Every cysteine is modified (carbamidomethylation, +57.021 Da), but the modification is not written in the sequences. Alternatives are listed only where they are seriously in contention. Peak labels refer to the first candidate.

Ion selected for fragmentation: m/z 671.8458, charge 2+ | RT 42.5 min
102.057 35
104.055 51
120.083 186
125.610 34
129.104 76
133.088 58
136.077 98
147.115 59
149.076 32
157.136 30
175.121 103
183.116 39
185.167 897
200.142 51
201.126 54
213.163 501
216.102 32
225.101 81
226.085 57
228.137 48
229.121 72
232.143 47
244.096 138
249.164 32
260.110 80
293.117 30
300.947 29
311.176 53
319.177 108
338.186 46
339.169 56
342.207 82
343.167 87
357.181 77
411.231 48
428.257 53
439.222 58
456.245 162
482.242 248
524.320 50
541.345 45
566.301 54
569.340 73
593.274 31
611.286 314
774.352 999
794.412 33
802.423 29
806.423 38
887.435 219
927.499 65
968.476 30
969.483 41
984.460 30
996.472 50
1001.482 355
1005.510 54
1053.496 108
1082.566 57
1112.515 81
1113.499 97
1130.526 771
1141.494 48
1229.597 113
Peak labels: 175.121 y1+, 232.143 y2+, 319.177 y3+, 482.242 y4+, 611.286 y5+, 774.352 y6+, 887.435 y7+, 1001.482 y8+, 1130.526 y9+, 1229.597 y10+, 213.163 b2+, 342.207 b3+, 569.340 b5+, 593.274 y5-H2O+, 984.460 y8-NH3+, 1112.515 y9-H2O+, 1113.499 y9-NH3+, 439.222 b4-NH3+, 185.167 a2+, 541.345 a5+, 200.142 internal NI-CO, 201.126 internal VE-CO, 216.102 internal EN-CO, 226.085 internal EN-H2O, 228.137 internal NI, 229.121 internal VE, 244.096 internal EN, 293.117 internal YE, 339.169 internal ENI-H2O, 343.167 internal VEN, 357.181 internal ENI, 102.057 imm(E), 136.077 imm(Y)
Leading candidate: IVENIYEYSGR
Probability: 99%
Elemental formula: C60H91N15O20
Calculated monoisotopic mass: 1341.6565 Da
Precursor error: +15.3 ppm
Backbone bonds with an ion: 10 of 10
Organism: Carnobacterium maltaromaticum
Neutral mass: 1341.677 Da
Residues the ladder does not order: none
Probably co-isolated: AAFGSDEVYVER [z=2] - 566.301 y4+, 794.412 y6+, 996.472 y8+, 1053.496 y9+

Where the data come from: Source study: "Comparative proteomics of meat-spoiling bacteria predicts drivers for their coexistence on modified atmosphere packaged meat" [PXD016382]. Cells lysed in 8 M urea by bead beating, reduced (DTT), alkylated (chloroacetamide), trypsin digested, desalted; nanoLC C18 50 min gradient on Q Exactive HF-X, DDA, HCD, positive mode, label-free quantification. The proteins underwent trypsin digestion. Peptides were fragmented with HCD and the spectra were recorded on Q Exactive HF-X.